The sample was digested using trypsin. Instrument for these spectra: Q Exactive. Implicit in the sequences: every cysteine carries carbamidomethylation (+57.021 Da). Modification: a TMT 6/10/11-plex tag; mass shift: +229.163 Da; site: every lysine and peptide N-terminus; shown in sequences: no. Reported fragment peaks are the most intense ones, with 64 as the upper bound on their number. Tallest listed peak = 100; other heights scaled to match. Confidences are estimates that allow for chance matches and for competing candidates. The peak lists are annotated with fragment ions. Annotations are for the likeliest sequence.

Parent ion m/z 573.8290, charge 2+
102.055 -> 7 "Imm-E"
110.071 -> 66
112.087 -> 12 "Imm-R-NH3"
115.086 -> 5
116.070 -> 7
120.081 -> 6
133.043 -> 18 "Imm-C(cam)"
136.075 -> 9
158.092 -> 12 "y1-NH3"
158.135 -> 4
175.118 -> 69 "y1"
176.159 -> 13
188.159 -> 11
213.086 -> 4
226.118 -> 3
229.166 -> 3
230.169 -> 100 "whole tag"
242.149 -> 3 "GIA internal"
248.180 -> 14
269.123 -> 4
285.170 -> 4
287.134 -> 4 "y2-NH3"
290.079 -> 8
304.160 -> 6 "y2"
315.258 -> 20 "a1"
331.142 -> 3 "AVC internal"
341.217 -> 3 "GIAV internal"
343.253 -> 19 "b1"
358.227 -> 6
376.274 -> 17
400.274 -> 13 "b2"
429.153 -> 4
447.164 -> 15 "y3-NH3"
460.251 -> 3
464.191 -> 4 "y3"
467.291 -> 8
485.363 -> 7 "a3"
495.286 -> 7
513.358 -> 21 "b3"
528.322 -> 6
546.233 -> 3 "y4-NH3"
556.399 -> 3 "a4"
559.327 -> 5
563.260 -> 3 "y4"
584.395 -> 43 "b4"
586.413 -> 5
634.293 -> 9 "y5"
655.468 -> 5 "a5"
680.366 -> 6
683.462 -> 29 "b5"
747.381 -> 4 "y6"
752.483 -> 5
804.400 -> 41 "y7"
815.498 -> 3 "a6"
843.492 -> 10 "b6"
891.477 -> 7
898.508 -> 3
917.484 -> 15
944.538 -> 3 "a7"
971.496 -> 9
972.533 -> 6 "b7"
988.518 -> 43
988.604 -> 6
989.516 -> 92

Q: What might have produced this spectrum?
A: IGIAVCER (99%)

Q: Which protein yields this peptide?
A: Glyoxylate reductase/hydroxypyruvate reductase (NEMVEDRAFT_v1g185114, A7S382), residues 159 to 166.

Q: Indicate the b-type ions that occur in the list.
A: b1, b2, b3, b4, b5, b6 and b7.